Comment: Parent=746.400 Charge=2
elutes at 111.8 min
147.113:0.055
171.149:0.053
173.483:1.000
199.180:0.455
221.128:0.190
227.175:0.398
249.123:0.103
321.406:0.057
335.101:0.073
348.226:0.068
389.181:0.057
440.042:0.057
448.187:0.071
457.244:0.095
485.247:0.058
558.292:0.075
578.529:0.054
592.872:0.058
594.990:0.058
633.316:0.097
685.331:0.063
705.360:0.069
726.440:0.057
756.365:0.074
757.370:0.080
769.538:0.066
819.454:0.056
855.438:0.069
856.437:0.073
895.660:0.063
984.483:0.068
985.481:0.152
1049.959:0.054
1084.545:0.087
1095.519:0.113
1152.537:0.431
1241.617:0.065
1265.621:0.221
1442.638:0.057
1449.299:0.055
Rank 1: IIIGGGM(diox)IFTFYK
Estimated confidence: fairly high
Modifications: dioxidation on M7 | Theoretical neutral mass: 1490.7843 Da | Explained intensity: 41% | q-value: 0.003 | Observed mass: 1490.785 Da
Explained peaks:
y1+: 147.113
a2+: 199.180
b2+: 227.175
int. GGGM(diox): 335.101
y3+: 457.244
y4+: 558.292
y11++: 633.316
y5+: 705.360
y9+: 1095.519
y10+: 1152.537
y11+: 1265.621

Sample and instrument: The biological material was derived from Chlamydomonas reinhardtii. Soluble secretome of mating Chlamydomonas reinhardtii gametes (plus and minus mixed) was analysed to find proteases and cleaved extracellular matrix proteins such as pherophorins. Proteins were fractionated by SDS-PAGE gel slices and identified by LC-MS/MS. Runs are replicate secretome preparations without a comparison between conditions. Sample conditions: material: soluble secretome of mating gametes; extract: SDS-PAGE gel slice, tryptic digest. enzyme=trypsin. How were the spectra acquired? On Orbitrap Fusion, using HCD.